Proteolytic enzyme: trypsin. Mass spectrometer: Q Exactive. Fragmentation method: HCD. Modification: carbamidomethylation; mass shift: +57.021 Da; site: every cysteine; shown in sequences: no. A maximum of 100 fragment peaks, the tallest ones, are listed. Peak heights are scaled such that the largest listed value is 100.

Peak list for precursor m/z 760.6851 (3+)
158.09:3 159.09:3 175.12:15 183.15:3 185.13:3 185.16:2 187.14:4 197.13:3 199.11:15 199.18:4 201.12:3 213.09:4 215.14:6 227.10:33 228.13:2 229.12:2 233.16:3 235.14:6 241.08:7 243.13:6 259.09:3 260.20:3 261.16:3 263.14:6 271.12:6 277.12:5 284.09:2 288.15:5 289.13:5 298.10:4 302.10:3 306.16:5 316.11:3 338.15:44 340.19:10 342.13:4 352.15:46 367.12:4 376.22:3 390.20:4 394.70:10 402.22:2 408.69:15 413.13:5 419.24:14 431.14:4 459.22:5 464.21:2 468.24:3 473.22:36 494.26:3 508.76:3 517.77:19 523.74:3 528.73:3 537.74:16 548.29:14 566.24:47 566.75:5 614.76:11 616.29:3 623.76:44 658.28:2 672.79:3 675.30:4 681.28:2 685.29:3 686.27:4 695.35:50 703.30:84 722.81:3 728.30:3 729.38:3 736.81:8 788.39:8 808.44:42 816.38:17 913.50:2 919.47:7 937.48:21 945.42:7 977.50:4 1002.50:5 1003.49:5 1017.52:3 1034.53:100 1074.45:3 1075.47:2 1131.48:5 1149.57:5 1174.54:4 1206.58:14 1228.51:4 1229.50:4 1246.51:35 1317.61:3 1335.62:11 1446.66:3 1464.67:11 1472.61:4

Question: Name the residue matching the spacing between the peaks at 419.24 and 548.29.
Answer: The gap comes to 129.05. The residue that fits is glutamate (E), residue mass 129.04.

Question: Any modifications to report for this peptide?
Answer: No.

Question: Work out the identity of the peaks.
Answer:
- y1 +R, 175.12
- y2 +M, 306.16
- y3 +L, 419.24
- y4 +E, 548.29
- y5 +F, 695.35
- y6 +I, 808.44
- y7 +E, 937.48
- y8 +P, 1034.53
- y8++, 517.77
- y9 +D, 1149.57
- y10 +G, 1206.58
- y11 +E, 1335.62
- y12 +E, 1464.67
- b2 +MR, 288.15
- b4 +YD, 566.24
- b5 +H, 703.30
- b5++, 352.15
- b6 +I, 816.38
- b6++, 408.69
- b7 +E, 945.42
- b7++, 473.22
- b8++ +E, 537.74
- b9 +G, 1131.48
- b10 +D, 1246.51
- b10++, 623.76
- b12 +PE, 1472.61
- b12++, 736.81
- y1-NH3, 158.09
- y2-NH3, 289.13
- y3-NH3, 402.22
- y7-H2O, 919.47
- y8-H2O++, 508.76
- y11-H2O, 1317.61
- y12-H2O, 1446.66
- b2-NH3, 271.12
- b5-H2O, 685.29
- b5-NH3, 686.27
- b7-H2O++, 464.21
- b8-H2O++, 528.73
- b10-H2O, 1228.51
- b10-NH3, 1229.50
- b10-H2O++, 614.76
- a5, 675.30
- a6, 788.39
- int(PE-CO), 199.11
- int(DP), 213.09
- int(IE-CO), 215.14
- int(PE), 227.10
- int(IF-CO), 233.16
- int(EE-H2O), 241.08
- int(IE), 243.13
- int(EE), 259.09
- int(IF), 261.16
- int(FE), 277.12
- int(EGD-H2O), 284.09
- int(EEG-H2O), 298.10
- int(EGD), 302.10
- int(EEG), 316.11
- int(PEI), 340.19
- int(DPE), 342.13
- int(EIF), 390.20
- int(EEGD), 431.14
- int(PEIFE), 616.29
- int(PEIFEL), 729.38

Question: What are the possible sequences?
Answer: MRYDHIEEGDPEIFELMR
Estimated confidence: 0.99
Alternative assignments: n/a

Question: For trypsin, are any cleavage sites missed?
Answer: 1, after R2.